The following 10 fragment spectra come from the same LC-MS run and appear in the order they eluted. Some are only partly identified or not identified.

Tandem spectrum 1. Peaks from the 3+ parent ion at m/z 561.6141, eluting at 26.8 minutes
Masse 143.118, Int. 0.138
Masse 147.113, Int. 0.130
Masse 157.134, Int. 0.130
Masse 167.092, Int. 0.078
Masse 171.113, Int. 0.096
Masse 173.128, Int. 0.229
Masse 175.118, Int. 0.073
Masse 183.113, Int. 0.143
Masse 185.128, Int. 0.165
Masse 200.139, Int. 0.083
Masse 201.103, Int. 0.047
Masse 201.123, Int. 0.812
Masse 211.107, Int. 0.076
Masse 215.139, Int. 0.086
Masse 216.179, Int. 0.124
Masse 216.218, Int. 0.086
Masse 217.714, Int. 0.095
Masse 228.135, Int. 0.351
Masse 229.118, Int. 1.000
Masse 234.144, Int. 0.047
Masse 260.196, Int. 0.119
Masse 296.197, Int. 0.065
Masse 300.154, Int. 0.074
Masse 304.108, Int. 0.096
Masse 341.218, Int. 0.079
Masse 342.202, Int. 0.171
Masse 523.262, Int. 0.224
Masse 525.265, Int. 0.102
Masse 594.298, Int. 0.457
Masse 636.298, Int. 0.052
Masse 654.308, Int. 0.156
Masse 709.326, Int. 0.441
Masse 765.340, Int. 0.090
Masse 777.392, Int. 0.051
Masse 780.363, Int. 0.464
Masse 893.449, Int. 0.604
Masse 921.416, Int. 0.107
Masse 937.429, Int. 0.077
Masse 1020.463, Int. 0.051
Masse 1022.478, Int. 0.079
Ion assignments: nothing assigned
Assignment: not identified

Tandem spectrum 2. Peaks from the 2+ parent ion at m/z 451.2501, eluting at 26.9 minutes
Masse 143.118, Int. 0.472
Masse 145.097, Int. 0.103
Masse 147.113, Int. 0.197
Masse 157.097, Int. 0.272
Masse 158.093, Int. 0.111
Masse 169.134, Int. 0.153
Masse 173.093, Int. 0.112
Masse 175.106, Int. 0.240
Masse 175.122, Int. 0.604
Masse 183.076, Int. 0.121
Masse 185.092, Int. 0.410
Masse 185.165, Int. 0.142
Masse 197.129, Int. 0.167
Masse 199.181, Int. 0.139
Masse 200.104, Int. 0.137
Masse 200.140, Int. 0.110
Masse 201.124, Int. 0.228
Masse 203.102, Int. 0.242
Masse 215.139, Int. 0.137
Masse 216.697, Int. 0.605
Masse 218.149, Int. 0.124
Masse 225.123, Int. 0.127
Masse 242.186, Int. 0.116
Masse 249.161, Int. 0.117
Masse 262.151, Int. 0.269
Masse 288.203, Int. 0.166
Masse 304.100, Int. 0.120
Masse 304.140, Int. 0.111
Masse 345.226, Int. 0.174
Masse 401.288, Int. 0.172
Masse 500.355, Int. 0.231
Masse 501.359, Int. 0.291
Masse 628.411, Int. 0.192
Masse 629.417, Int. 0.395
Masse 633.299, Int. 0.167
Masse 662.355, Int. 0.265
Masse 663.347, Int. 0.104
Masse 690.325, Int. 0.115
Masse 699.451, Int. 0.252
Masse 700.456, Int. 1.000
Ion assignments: nothing assigned
Assignment: no reliable match

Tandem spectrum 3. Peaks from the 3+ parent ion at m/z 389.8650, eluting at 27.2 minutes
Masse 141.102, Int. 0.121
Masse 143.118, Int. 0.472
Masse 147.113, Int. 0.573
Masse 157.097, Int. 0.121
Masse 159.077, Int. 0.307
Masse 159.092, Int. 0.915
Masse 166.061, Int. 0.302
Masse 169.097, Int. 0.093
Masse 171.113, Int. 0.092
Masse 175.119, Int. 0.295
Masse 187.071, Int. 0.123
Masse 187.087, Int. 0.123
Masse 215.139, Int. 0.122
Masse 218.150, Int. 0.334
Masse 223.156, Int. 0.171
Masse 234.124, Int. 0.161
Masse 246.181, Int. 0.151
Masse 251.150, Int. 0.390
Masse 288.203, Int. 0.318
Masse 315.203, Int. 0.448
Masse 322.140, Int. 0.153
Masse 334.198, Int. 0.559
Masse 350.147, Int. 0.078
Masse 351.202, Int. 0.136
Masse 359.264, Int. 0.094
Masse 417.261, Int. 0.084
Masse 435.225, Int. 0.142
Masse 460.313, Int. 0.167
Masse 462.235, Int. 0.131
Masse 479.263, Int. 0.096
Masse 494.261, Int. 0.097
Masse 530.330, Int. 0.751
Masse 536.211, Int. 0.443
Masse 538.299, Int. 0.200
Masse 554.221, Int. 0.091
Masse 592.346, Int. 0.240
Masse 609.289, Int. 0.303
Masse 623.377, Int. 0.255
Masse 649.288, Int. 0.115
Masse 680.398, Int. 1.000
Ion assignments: y1 (147.113), imm(W) (159.092), y2 (218.150), y3 (315.203), b3-H2O (350.147), b5-H2O (536.211), b5 (554.221), b6-H2O (649.288)
Assignment: ETHADLWPAK
How sure: 0.75

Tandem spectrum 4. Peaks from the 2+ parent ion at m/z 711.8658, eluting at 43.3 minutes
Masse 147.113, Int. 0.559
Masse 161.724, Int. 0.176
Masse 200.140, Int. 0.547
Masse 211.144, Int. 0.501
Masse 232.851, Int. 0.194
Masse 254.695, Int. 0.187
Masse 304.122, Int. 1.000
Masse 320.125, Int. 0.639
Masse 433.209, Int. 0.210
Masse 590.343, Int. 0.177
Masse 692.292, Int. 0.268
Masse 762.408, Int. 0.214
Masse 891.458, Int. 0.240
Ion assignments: y1 (147.113), b3 (320.125), b4 (433.209), y7 (762.408), y8 (891.458)
Assignment: DGFLVEVSEGSRK
How sure: 0.90
Precursor error: +1.4 ppm; Cleavages seen: 5 of 12; Organism: Bos taurus

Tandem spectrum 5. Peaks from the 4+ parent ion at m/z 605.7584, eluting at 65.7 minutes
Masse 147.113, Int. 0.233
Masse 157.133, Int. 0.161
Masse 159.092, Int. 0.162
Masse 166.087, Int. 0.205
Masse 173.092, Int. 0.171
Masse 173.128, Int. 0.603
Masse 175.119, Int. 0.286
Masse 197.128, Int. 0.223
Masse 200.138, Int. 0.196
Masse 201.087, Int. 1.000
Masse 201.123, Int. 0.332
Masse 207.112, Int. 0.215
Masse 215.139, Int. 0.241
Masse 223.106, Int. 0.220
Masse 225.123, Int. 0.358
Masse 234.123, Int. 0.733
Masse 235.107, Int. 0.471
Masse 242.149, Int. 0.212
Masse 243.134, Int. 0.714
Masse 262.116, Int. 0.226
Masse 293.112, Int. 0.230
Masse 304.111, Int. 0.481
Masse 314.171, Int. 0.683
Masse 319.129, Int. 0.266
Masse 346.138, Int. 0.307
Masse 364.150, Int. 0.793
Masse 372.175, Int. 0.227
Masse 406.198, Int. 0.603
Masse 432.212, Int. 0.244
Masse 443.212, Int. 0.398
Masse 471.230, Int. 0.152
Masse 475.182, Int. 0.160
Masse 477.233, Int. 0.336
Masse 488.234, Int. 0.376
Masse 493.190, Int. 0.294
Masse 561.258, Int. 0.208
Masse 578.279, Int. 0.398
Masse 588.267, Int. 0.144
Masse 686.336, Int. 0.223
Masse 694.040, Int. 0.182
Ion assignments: nothing assigned
Assignment: unknown

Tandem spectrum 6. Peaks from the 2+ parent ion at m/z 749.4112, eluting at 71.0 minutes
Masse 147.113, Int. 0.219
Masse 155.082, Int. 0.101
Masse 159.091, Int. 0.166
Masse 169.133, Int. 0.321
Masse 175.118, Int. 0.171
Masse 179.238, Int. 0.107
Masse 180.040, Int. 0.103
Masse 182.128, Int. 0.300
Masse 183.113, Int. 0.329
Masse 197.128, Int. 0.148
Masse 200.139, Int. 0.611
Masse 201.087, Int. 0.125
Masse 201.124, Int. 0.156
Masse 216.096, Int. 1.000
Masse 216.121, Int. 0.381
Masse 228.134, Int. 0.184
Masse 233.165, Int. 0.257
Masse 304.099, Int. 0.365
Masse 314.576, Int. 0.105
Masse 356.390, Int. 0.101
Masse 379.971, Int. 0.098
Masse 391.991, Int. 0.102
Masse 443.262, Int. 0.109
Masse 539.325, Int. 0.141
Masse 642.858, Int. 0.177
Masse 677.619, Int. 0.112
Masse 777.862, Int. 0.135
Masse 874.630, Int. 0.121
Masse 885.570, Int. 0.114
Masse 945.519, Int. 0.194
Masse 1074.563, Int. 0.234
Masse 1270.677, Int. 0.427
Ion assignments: y1 (147.113), a2 (200.139), b2 (228.134), y8 (945.519), y9 (1074.563), y11 (1270.677)
Assignment: QVPVESDLQEIIK
How sure: 0.80

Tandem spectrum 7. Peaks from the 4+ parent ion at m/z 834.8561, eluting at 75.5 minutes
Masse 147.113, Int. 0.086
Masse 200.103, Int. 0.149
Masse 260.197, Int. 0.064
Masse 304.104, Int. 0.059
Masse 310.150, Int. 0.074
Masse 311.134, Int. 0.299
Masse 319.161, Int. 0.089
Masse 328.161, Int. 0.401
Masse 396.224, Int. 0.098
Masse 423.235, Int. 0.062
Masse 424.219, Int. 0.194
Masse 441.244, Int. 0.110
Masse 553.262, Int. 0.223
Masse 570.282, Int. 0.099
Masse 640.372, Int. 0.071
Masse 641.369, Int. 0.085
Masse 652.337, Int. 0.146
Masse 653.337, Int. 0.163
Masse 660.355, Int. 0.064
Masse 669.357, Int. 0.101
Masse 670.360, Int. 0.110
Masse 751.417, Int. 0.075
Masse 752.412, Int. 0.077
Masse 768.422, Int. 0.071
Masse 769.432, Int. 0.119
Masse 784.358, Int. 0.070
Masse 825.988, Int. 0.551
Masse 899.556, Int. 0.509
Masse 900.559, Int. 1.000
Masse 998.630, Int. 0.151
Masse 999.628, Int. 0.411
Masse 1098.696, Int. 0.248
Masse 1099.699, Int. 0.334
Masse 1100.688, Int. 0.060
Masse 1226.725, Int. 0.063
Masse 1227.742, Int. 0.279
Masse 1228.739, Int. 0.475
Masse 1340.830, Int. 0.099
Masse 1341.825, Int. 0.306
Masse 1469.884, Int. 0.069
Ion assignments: nothing assigned
Assignment: not identified
Some peaks fit a peptide that may have been co-isolated: QAQIEVVPSASALIIK, charge 2, m/z 833.99; its peaks: y1 (147.113), b2 (200.103), y2 (260.197), b3 (328.161), b4 (441.244), b6 (669.357), b7 (768.422), y9 (899.556), y10 (998.630)

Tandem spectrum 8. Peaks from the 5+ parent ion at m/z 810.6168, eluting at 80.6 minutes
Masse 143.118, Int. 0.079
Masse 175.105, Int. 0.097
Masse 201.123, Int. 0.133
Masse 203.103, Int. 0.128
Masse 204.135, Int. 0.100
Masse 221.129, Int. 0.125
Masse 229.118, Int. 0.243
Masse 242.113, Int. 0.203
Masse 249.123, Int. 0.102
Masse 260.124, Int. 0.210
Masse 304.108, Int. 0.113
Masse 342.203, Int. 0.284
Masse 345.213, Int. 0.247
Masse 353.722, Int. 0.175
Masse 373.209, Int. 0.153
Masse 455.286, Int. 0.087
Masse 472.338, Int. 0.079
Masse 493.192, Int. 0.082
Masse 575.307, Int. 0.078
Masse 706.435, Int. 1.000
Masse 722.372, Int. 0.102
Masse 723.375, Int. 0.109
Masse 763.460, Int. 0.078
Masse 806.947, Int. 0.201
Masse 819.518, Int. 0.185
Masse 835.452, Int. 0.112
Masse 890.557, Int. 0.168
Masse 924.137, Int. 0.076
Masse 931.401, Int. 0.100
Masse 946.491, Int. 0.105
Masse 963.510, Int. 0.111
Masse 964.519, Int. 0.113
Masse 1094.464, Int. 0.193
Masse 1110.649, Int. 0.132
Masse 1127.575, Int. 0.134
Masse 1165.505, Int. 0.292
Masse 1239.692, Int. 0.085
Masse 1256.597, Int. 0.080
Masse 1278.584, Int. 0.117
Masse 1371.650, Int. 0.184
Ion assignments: nothing assigned
Assignment: no confident match

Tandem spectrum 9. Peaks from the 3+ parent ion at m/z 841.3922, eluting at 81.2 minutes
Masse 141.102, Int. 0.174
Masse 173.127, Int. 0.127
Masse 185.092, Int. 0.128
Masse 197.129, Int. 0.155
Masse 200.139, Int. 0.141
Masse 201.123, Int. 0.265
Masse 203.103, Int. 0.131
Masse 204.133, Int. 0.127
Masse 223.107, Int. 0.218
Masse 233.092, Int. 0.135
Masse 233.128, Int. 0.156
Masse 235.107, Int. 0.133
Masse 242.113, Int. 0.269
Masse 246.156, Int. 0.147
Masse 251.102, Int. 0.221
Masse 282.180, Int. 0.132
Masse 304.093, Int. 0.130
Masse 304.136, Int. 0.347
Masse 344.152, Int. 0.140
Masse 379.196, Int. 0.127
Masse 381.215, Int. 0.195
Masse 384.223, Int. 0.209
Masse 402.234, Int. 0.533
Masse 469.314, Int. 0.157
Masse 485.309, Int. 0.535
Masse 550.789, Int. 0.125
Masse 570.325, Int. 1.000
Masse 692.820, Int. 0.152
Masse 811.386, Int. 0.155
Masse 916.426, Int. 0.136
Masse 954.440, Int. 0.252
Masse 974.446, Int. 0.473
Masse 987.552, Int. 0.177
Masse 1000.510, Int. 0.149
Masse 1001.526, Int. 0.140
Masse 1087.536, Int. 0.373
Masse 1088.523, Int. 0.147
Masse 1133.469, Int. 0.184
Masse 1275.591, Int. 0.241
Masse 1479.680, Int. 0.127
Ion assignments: nothing assigned
Assignment: unassigned
Some peaks fit a peptide that may have been co-isolated: TTGFGMIYDSLDYAK, charge 2, m/z 841.39; its peaks: b2 (203.103), y3 (381.215), y7 (811.386), y8 (974.446), y9 (1087.536), y11 (1275.591), y13 (1479.680)

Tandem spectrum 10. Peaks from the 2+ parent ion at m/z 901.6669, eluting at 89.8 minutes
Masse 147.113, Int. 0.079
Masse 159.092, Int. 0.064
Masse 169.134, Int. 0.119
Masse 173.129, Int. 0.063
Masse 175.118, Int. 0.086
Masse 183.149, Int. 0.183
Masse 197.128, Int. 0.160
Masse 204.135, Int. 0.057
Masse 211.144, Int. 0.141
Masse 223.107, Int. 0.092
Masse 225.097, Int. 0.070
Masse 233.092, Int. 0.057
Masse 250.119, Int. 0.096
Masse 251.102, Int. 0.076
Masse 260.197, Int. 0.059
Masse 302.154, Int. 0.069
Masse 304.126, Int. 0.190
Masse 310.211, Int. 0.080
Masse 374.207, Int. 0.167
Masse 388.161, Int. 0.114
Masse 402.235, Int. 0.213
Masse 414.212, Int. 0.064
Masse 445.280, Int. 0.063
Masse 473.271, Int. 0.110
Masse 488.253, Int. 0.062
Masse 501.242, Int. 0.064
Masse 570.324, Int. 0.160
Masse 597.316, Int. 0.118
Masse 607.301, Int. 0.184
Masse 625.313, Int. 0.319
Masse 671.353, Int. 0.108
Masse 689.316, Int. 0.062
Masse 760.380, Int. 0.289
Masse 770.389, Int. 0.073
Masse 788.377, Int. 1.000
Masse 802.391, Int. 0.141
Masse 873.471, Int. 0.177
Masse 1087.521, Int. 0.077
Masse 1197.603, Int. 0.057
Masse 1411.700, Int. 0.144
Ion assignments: nothing assigned
Assignment: none found

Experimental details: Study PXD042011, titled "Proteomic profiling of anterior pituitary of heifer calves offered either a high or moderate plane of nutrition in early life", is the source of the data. Sample: Bos taurus. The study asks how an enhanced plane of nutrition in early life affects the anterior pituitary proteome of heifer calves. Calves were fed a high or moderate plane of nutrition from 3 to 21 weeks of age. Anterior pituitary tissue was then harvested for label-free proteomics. Frozen pituitary tissue was bead-homogenised and the protein extracted, then digested with the PreOmics iST kit. Label-free LC-MS/MS used an M-Class UPLC coupled to a Q Exactive HF-X in random order. Proteins were quantified with MaxQuant. Experimental condition: material: anterior pituitary; time: 21 weeks of age. Protein digestion was performed with trypsin. Peptide fragmentation: HCD.